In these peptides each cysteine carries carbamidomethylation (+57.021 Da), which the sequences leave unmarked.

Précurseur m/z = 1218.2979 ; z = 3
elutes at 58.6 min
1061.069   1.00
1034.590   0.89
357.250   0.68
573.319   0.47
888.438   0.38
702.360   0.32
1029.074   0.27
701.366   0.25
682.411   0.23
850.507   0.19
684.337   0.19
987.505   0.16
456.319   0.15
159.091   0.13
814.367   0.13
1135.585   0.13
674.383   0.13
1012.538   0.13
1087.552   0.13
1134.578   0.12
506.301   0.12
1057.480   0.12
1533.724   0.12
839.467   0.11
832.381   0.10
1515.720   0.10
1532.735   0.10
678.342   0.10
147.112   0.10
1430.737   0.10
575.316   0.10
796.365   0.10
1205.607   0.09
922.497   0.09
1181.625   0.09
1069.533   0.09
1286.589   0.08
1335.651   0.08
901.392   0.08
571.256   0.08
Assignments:
- y1, 147.112
- y3, 357.250
- y4, 456.319
- y6, 682.411
- y8, 850.507
- y10, 1034.590
- y11, 1181.625
- y19²⁺, 1012.538
- y20²⁺, 1061.069
- b7, 701.366
- b15, 1532.735
- y20-CH4SO²⁺, 1029.074
- b6-NH3, 571.256
- b7-NH3, 684.337
- b15-NH3, 1515.720
- int. PPPLT, 506.301
- immonium W, 159.091
ID: AASLMNIPSTSSWSVPPPLTSVFTM(ox)PSPAPEVPLK [fairly high]
Modifications: oxidation on M25
Chemical formula: C166H262N38O50S2
Precursor error: +4.1 ppm
Bonds covered: 10 of 34
From protein: Nuclear pore complex protein Nup98-Nup96 (NUP98, P52948)
Location: 1073-1107
Species: Homo sapiens
Precursor neutral mass: 3651.872 Da
Stretches of unproven order: A1-I7, P8-V15, P17-T24, P26-S27, P28-A29, P30-E31, P33-L34

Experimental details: Species sampled: Homo sapiens. Proteins were proteolysed with trypsin. Acquired with HCD fragmentation.